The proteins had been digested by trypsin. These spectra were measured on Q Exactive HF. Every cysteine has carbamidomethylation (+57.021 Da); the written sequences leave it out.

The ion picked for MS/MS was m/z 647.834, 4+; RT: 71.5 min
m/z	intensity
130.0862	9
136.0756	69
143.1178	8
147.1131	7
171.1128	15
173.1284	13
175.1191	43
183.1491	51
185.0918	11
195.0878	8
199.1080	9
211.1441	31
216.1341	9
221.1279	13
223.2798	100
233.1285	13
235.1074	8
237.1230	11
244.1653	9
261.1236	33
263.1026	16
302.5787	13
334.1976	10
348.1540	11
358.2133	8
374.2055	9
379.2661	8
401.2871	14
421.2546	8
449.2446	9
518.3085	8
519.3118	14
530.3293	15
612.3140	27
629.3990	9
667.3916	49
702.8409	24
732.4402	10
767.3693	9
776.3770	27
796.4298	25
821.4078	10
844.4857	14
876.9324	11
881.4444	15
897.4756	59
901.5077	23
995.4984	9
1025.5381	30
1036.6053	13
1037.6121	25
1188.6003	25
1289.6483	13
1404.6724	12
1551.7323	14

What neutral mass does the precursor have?
The value is 2587.307 Da, the product of (m/z − 1.00728) and 4.

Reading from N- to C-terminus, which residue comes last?
R (arginine).

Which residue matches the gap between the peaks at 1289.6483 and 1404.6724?
Between the peaks lies a gap of 115.0241, matching asparagine (N) with deamidation, for which the residue mass is 115.0269.

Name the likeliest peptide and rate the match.
KSPYLTHPIFN(deam)TYQTEHELLR
Confidence in the match: 98%

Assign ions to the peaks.
imm(Y) (136.0756), y1 (175.1191), internal PI-28 (183.1491), internal SP (185.0918), b2-17 (199.1080), internal PI (211.1441), b2 (216.1341), internal PY-28 (233.1285), internal FN(deam)-28 (235.1074), internal PY (261.1236), internal FN(deam) (263.1026), y5^2 (334.1976), internal SPY (348.1540), internal PIF (358.2133), internal PYL (374.2055), y3 (401.2871), y7^2 (449.2446), y4 (530.3293), internal PYLTH (612.3140), y5 (667.3916), y11^2 (702.8409), y12-18^2 (767.3693), y12^2 (776.3770), y6 (796.4298), y14^2 (881.4444), y7 (897.4756), y8 (1025.5381), y9 (1188.6003), y10 (1289.6483), y11 (1404.6724), y12 (1551.7323)

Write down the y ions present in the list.
y1, y3, y4, y5, y6, y7, y8, y9, y10, y11, y12 and y14.

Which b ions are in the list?
b2.